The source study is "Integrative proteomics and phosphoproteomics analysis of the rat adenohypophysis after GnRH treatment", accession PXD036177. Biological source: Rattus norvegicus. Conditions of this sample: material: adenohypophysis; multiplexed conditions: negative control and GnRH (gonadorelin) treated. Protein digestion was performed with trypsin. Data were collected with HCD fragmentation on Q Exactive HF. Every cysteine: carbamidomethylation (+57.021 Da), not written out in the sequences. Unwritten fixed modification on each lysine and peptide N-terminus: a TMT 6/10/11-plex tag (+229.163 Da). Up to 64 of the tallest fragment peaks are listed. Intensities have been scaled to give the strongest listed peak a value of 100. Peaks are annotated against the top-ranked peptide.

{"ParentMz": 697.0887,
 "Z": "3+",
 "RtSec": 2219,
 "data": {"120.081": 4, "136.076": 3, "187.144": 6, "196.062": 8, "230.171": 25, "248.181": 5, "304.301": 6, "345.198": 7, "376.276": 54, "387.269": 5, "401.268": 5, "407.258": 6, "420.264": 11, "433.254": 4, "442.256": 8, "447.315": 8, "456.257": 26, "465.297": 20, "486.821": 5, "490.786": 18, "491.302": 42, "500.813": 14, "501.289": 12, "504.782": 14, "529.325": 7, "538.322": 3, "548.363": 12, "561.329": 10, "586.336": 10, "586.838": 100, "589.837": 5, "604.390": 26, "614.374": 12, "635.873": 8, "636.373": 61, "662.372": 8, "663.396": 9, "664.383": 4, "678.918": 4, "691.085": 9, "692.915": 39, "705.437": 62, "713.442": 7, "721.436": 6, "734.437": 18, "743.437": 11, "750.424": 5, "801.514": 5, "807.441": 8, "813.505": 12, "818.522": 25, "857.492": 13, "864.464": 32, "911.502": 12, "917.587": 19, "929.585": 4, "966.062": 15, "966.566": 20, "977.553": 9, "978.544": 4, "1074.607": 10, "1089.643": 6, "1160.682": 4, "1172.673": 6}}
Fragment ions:
y1 376.276
y2 491.302
y3 604.390
y4 705.437
y5 818.522
y6 917.587
y8 1089.643
y9 1160.682
b1 345.198
b3 801.514
b3++ 401.268
b4 929.585
b4++ 465.297
b5++ 500.813
b6++ 529.325
b7 1172.673
b7++ 586.838
b8++ 636.373
b9++ 692.915
b10++ 743.437
b12++ 857.492
y10-H2O++ 635.873
b10-H2O++ 734.437
precursor-H2O+++ 691.085
intact tag 230.171
Best match: DKVQAGDVITIDK
Match probability: 99%
Matched intensity: 62%
Bonds covered: 11 of 12
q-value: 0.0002
From protein: RuvB-like helicase (Ruvbl2, A0A8I6AAZ0)
Position in protein: 182-194
Taxon: Rattus norvegicus
Residues whose order the peaks leave open: K2-V3